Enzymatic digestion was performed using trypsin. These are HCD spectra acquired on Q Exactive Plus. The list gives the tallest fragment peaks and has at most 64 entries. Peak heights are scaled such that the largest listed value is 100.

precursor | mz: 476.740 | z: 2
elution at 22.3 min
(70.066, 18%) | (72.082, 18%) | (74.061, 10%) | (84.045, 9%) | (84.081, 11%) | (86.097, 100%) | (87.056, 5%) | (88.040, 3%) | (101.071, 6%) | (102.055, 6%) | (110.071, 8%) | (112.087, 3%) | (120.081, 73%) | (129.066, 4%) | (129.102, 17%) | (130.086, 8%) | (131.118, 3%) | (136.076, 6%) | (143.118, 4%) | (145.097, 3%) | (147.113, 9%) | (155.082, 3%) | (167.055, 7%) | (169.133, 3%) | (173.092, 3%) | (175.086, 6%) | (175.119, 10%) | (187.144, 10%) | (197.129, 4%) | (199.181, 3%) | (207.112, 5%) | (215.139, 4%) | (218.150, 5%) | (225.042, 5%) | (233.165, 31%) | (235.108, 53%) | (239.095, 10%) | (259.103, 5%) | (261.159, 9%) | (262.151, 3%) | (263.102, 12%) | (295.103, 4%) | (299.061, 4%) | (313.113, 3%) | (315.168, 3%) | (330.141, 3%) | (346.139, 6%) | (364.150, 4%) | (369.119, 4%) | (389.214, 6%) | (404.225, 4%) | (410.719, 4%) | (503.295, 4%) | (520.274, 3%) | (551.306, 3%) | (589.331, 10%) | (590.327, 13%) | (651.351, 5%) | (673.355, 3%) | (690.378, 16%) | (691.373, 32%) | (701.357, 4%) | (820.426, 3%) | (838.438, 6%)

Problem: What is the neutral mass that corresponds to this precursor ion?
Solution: It comes to 951.465 Da, via (m/z − 1.00728) × 2.

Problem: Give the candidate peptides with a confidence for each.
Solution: DFTISGNAK, probability 98%

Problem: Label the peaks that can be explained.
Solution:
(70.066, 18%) [?] | (72.082, 18%) [?] | (74.061, 10%) [Imm-T] | (84.045, 9%) [?] | (84.081, 11%) [Imm-K-NH3] | (86.097, 100%) [Imm-L/I] | (87.056, 5%) [Imm-N] | (88.040, 3%) [a1] | (101.071, 6%) [?] | (102.055, 6%) [?] | (110.071, 8%) [?] | (112.087, 3%) [?] | (120.081, 73%) [Imm-F] | (129.066, 4%) [?] | (129.102, 17%) [y1-H2O] | (130.086, 8%) [y1-NH3] | (131.118, 3%) [?] | (136.076, 6%) [?] | (143.118, 4%) [?] | (145.097, 3%) [?] | (147.113, 9%) [y1] | (155.082, 3%) [?] | (167.055, 7%) [?] | (169.133, 3%) [?] | (173.092, 3%) [?] | (175.086, 6%) [?] | (175.119, 10%) [?] | (187.144, 10%) [internal TI-CO] | (197.129, 4%) [internal TI-H2O] | (199.181, 3%) [?] | (207.112, 5%) [?] | (215.139, 4%) [internal TI] | (218.150, 5%) [y2] | (225.042, 5%) [?] | (233.165, 31%) [?] | (235.108, 53%) [a2] | (239.095, 10%) [?] | (259.103, 5%) [internal SGN] | (261.159, 9%) [?] | (262.151, 3%) [?] | (263.102, 12%) [b2] | (295.103, 4%) [?] | (299.061, 4%) [?] | (313.113, 3%) [?] | (315.168, 3%) [y3-NH3] | (330.141, 3%) [internal SGNA] | (346.139, 6%) [b3-H2O] | (364.150, 4%) [b3] | (369.119, 4%) [?] | (389.214, 6%) [y4] | (404.225, 4%) [?] | (410.719, 4%) [?] | (503.295, 4%) [?] | (520.274, 3%) [?] | (551.306, 3%) [?] | (589.331, 10%) [y6] | (590.327, 13%) [?] | (651.351, 5%) [?] | (673.355, 3%) [y7-NH3] | (690.378, 16%) [y7] | (691.373, 32%) [?] | (701.357, 4%) [?] | (820.426, 3%) [y8-NH3] | (838.438, 6%) [?]

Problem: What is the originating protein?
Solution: M28-family zinc peptidase (CCNA_03205, A0A0H3CE84), residues 412 to 420.

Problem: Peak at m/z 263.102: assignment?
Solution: The ion b2 accounts for m/z 263.102: the first 2 residues (DF), charge 1+.

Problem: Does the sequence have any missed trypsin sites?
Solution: It has none.